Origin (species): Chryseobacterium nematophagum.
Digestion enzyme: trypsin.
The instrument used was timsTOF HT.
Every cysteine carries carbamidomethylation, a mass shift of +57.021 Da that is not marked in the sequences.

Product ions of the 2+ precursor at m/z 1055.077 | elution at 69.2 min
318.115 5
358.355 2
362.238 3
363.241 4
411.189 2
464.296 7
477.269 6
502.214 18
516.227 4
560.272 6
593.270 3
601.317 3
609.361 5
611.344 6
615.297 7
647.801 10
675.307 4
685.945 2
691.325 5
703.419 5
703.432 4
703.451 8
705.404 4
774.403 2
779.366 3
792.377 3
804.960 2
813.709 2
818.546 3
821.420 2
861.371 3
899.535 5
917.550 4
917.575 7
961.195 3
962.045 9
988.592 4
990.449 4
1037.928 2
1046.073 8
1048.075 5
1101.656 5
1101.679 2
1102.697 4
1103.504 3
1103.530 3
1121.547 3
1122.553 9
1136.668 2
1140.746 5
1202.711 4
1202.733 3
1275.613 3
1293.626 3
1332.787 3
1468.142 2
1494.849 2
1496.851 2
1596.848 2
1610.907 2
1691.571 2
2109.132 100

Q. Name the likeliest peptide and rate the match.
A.
  SVEADLYETLATLLLN[Deamidated]SKK (98%)

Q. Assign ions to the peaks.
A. 2109.13 -> prec, 502.21 -> b5, 1046.07 -> prec-H2O(2+), 917.58 -> y8, 615.30 -> b6, 477.27 -> y4, 990.45 -> b9-H2O, 988.59 -> y9, 703.43 -> y6, 362.24 -> y3, 1275.61 -> b12-H2O, 1202.73 -> y11, 1293.63 -> b12, 1103.53 -> b10-H2O, 1121.55 -> b10, 1494.85 -> y13, 1101.68 -> y10